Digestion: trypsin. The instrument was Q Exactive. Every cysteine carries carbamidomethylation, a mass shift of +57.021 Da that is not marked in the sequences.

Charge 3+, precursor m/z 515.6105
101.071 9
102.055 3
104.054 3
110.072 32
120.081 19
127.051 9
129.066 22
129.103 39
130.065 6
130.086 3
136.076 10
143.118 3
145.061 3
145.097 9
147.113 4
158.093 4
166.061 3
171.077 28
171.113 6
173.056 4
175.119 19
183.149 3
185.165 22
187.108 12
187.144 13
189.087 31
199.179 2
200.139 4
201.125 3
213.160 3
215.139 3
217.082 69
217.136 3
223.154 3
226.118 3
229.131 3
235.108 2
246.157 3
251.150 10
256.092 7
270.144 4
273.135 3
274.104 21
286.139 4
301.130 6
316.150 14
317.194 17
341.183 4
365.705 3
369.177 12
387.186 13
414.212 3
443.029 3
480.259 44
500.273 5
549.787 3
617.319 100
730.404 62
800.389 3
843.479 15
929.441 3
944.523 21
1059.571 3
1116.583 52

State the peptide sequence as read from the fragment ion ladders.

With a charge of 3+, the precursor at m/z 515.6105 amounts to 1543.810 Da as a neutral molecule.

y series from the C-terminal end, starting value H2O + H+ (19.018):
y1 175.119: +156.101 = R
y2 246.157: +71.038 = A
y3 317.194: +71.037 = A
y4 480.259: +163.065 = Y
y5 617.319: +137.060 = H
y6 730.404: +113.085 = L/I
y7 843.479: +113.075 = L/I
y8 944.523: +101.044 = T
y10 1116.583: +172.060 = maybe D + G; order not shown
Remainder from the last y ion to MH+: 428.23 = a gap, left open

In the b series, reading runs from the N-terminus and begins at a proton (1.007):
b2 217.082: +216.075 = maybe D + T, or E + S; order not shown
b3 316.150: +99.068 = V

Given the precursor mass, the b ion at 316.150 and the y ion at 1116.583 break bonds that are 113.09 apart: L/I

Result: [216.075 Da]VL[172.060 Da]TLLHYAAR, incomplete where a mass is shown. L stands for leucine or isoleucine, which have the same mass.

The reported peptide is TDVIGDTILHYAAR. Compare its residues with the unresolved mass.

216.075 Da is TD, whose residues add up to 216.075.
172.060 Da is GD, whose residues add up to 172.048.
Peptide mass: 1543.799 Da (calculated).

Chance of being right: 0.99
Identified fragments: 617.319 -> y5+, 217.082 -> b2+, 730.404 -> y6+, 1116.583 -> y10+, 480.259 -> y4+, 110.072 -> Imm-H, 189.087 -> a2+, 185.165 -> VI-CO internal, 944.523 -> y8+, 274.104 -> GDT internal, 175.119 -> y1+, 317.194 -> y3+, 843.479 -> y7+, 316.150 -> b3+, 387.186 -> IGDT internal, 187.144 -> TI-CO internal, 251.150 -> LH internal, 136.076 -> Imm-Y, 256.092 -> GDT-H2O internal, 171.113 -> IG internal, 301.130 -> HY internal, 158.093 -> y1-NH3+, 173.056 -> GD internal, 286.139 -> IGD internal, 143.118 -> IG-CO internal, 145.061 -> GD-CO internal, 1059.571 -> y9+, 229.131 -> y2-NH3+, 213.160 -> VI internal, 549.787 -> y10-H2O++, 215.139 -> TI internal, 414.212 -> LHY internal, 365.705 -> y6++, 223.154 -> LH-CO internal, 246.157 -> y2+, 273.135 -> HY-CO internal, 235.108 -> YA internal